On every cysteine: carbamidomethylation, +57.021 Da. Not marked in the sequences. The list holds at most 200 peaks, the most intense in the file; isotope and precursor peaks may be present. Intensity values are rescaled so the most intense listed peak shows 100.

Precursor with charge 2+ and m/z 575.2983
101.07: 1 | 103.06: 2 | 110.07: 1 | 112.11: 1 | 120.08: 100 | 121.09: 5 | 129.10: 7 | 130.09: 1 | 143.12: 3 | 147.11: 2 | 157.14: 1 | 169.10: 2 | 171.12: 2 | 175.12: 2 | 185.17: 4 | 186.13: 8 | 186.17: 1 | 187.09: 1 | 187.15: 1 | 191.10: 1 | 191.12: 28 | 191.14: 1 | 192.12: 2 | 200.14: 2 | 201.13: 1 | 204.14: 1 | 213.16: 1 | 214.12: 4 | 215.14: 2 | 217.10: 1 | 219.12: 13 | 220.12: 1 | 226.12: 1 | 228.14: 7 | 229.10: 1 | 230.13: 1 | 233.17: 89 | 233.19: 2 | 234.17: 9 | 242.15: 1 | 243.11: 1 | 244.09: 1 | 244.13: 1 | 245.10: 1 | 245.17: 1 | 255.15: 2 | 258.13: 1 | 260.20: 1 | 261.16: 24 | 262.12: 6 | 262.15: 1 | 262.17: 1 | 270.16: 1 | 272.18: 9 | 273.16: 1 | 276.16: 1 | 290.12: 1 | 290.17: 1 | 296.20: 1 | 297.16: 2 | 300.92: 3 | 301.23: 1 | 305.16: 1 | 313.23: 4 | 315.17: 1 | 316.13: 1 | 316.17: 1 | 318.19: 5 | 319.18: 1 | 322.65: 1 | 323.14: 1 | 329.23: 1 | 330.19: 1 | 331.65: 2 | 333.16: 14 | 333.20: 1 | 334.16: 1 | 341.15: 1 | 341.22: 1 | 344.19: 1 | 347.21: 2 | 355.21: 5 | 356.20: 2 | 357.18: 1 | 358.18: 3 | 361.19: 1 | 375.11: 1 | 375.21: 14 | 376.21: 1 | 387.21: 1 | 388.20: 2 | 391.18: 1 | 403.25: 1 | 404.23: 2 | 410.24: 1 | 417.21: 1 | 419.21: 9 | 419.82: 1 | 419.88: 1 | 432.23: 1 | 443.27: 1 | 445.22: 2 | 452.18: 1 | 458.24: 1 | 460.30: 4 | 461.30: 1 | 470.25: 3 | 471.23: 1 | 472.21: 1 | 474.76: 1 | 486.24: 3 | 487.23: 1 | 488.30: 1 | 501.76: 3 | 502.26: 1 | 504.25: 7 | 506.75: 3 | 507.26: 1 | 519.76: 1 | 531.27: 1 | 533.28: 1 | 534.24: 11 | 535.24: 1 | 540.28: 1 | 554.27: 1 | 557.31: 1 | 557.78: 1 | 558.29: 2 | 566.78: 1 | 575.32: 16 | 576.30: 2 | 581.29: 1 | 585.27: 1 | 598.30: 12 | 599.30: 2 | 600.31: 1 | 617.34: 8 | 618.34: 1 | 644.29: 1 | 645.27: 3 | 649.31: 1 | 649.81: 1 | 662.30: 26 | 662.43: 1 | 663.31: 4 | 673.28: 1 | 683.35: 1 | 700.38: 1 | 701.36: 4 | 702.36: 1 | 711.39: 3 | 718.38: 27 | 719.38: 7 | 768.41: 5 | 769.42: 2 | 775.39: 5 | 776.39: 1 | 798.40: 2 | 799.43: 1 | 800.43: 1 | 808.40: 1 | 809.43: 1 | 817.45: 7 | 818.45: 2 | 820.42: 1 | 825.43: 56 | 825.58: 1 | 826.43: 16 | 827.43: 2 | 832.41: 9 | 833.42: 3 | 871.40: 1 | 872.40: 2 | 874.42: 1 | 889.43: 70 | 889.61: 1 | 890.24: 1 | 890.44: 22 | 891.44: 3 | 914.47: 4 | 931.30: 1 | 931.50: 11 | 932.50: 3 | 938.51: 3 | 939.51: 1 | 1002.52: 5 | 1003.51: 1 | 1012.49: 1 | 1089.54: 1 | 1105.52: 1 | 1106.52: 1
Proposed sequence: FLGGIQDM[Oxidation]PR - confident
From protein: Small ribosomal subunit protein uS2 (rpsB, A0A2R7ZZQ9)
Neutral mass: 1148.582 Da
Residues whose order the peaks leave open: none
Peak labels: 175.12 is y1; 272.18 is y2; 419.21 is y3; 534.24 is y4; 662.30 is y5; 331.65 is y5²⁺; 775.39 is y6; 388.20 is y6²⁺; 832.41 is y7; 889.43 is y8; 445.22 is y8²⁺; 1002.52 is y9; 501.76 is y9²⁺; 261.16 is b2; 318.19 is b3; 375.21 is b4; 488.30 is b5; 255.15 is y2-NH3; 355.21 is y3-CH4SO; 470.25 is y4-CH4SO; 598.30 is y5-CH4SO; 644.29 is y5-H2O; 645.27 is y5-NH3; 322.65 is y5-H2O²⁺; 323.14 is y5-NH3²⁺; 711.39 is y6-CH4SO; 356.20 is y6-CH4SO²⁺; 768.41 is y7-CH4SO; 825.43 is y8-CH4SO; 872.40 is y8-NH3; 233.17 is a2; 347.21 is a4; 460.30 is a5; 566.78 is p-NH3²⁺; 143.12 is internal LG-CO; 171.12 is internal LG; 217.10 is internal M[Oxidation]P-CO; 228.14 is internal LGG; 242.15 is internal IQ; 244.09 is internal QD; 245.10 is internal M[Oxidation]P; 341.22 is internal LGGI; 357.18 is internal IQD; 101.07 is imm(Q); 120.08 is imm(F); 121.09 is imm(F) iso1; 234.17 is a2 iso1; 262.17 is b2 iso1; 376.21 is b4 iso1; 461.30 is a5 iso1; 502.26 is y9²⁺ iso1; 535.24 is y4 iso1; 599.30 is y5-CH4SO iso1; 600.31 is y5-CH4SO iso2; 663.31 is y5 iso1; 769.42 is y7-CH4SO iso1; 776.39 is y6 iso1; 826.43 is y8-CH4SO iso1; 827.43 is y8-CH4SO iso2; 833.42 is y7 iso1; 890.44 is y8 iso1; 891.44 is y8 iso2
Apparently also in the isolation window: AFNVTLENNK [z=2] - 147.11 is y1; 219.12 is b2; 333.16 is b3; 432.23 is b4; 504.25 is y4; 533.28 is b5; 617.34 is y5; 718.38 is y6; 817.45 is y7; 931.50 is y8

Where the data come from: Conditions of this sample: material: bacterial cells; medium: meat simulation medium; time: exponential growth phase. Enzymatic digestion was performed using trypsin. Spectra were acquired by HCD fragmentation; the instrument was Q Exactive HF-X.